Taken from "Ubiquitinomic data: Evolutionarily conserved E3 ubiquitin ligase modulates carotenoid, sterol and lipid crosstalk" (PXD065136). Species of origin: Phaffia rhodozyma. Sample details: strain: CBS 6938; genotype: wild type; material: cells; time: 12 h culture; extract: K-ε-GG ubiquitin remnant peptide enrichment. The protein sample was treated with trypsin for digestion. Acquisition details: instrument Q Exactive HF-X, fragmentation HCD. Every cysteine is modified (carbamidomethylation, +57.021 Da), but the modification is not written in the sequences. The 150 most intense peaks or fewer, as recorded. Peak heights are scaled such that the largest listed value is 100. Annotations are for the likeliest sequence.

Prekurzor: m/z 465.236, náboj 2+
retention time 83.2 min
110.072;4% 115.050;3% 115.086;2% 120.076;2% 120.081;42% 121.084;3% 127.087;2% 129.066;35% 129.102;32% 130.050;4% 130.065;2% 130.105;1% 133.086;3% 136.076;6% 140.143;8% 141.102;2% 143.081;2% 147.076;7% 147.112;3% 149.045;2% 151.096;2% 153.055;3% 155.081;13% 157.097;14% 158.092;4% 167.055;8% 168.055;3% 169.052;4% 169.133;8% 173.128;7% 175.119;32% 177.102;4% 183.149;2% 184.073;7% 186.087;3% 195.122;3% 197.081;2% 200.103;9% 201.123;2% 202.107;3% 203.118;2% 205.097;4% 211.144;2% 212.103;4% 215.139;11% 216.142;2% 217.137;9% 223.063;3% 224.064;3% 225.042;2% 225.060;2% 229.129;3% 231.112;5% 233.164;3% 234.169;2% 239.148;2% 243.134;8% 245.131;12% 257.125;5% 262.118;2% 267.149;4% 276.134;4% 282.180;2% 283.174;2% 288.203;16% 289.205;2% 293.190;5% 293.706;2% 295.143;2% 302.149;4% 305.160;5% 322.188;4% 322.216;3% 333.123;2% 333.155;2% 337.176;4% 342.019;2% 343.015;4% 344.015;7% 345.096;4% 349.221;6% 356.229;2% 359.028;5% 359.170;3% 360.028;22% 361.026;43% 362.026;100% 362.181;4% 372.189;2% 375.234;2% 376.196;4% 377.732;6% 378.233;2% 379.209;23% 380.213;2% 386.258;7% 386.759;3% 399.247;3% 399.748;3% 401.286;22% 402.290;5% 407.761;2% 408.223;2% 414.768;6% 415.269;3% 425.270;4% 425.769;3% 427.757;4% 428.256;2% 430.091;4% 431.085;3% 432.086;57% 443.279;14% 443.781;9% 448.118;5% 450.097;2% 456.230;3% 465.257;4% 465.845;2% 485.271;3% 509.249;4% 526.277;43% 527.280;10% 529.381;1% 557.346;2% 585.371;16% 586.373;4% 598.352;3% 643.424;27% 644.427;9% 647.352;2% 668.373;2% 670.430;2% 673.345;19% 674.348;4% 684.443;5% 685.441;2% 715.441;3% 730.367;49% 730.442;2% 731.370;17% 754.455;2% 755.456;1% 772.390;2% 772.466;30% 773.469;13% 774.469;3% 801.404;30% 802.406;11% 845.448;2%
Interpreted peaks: 175.119 is y(1) | 322.188 is y(2) | 379.209 is y(3) | 526.277 is y(4) | 673.345 is y(5) | 337.176 is y(5)++ | 730.367 is y(6) | 801.404 is y(7) | 129.066 is b(2) | 200.103 is b(3) | 257.125 is b(4) | 158.092 is y(1)-NH3 | 305.160 is y(2)-NH3 | 362.181 is y(3)-NH3 | 509.249 is y(4)-NH3 | 229.129 is a(4) | 456.230 is prec-H2O++ | 276.134 is internal AGF | 120.081 is immonium F | 121.084 is immonium F M+1 | 380.213 is y(3) M+1 | 527.280 is y(4) M+1 | 674.348 is y(5) M+1 | 731.370 is y(6) M+1 | 802.406 is y(7) M+1
Candidate: GAAGFFGFR (confidence 0.99)
Modified residues: none; Molecular formula: C45H60N12O10; Calculated mass: 928.4555 Da; Bonds covered: 7 of 8; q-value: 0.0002; Protein match: dynamin GTPase (A0A0F7SU76); Location: 942-950; Species: Phaffia rhodozyma